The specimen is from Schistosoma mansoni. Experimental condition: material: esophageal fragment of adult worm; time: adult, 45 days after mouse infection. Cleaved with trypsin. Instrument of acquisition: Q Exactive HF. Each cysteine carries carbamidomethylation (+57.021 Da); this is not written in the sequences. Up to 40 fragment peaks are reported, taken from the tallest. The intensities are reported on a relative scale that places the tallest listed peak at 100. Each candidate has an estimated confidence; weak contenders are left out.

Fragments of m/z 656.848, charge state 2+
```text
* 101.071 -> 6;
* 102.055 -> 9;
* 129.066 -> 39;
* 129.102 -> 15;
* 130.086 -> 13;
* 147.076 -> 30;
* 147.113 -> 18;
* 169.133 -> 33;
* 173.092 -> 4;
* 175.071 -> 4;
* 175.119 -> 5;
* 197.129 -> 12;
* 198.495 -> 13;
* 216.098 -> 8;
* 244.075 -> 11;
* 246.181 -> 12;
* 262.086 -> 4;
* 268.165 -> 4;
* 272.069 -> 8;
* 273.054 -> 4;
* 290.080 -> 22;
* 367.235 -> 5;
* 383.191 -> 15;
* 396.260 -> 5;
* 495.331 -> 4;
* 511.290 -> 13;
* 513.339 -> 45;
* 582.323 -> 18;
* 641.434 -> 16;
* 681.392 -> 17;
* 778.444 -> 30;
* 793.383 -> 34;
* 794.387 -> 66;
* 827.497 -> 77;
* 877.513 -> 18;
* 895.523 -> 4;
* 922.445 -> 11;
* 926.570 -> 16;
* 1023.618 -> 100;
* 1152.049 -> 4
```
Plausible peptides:
  ECPVGEKPAVVK: 0.99
PTMs: only the fixed ones | Theoretical neutral mass: 1311.6857 Da | Matched intensity: 57% | Cleavages seen: 7 of 11 | Protein match: 40S ribosomal protein S15 (G4VJN9) | Location: 66-77 | Neutral mass: 1311.681 Da | Residues the ladder does not order: E1-C2, G5-E6, P8-V10
Annotation: 147.113 y1, 246.181 y2, 513.339 y5, 641.434 y6, 827.497 y8, 926.570 y9, 1023.618 y10, 290.080 b2, 129.102 y1-H2O, 130.086 y1-NH3, 272.069 b2-H2O, 102.055 a1, 262.086 a2, 169.133 internal PV-CO, 197.129 internal PV, 268.165 internal PAV, 367.235 internal PAVV, 383.191 internal PVGE, 396.260 internal KPAV, 511.290 internal PVGEK